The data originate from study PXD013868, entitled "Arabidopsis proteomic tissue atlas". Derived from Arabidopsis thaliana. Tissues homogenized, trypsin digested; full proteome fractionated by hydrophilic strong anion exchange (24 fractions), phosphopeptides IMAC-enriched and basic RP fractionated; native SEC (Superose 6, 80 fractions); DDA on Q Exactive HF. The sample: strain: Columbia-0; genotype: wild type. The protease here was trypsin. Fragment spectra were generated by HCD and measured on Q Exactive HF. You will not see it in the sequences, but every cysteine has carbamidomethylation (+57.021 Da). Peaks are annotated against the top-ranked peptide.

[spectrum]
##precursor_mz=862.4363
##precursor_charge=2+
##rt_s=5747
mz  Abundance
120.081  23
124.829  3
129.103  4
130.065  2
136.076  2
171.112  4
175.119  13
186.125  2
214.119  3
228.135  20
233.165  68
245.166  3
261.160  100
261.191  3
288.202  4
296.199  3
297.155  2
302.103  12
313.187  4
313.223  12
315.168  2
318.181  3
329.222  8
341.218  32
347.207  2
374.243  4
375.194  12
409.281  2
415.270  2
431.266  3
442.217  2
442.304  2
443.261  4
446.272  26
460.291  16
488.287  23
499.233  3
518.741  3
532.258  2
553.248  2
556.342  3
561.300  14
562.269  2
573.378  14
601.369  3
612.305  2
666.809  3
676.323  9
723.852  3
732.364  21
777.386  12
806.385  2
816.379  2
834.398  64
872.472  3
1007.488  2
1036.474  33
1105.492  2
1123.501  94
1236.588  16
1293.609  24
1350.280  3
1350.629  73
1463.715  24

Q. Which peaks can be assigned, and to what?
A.
175.119 y1
288.202 y2
446.272 y4
561.300 y5
676.323 y6
834.398 y8
1036.474 y9
518.741 y9^2
1123.501 y10
1236.588 y11
1293.609 y12
1350.629 y13
1463.715 y14
732.364 y14^2
261.160 b2
374.243 b3
431.266 b4
488.287 b5
601.369 b6
816.379 y8-H2O
1105.492 y10-H2O
553.248 y10-H2O^2
666.809 y13-H2O^2
723.852 y14-NH3^2
872.472 b8-H2O
233.165 a2
460.291 a5
573.378 a6
171.112 int. IG
228.135 int. IGG
315.168 int. GGLS
318.181 int. FIG
341.218 int. IGGL
120.081 F immonium

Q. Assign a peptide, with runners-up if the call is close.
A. LFIGGLSW(ox)GTDDASLR - fairly high, 90%

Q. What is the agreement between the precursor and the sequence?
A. Theoretical m/z = 862.4361, thus error = +0.2 ppm.

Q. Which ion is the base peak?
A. The peak at m/z 261.160 comes from b2, that is, the first 2 residues (LF), charge 1+.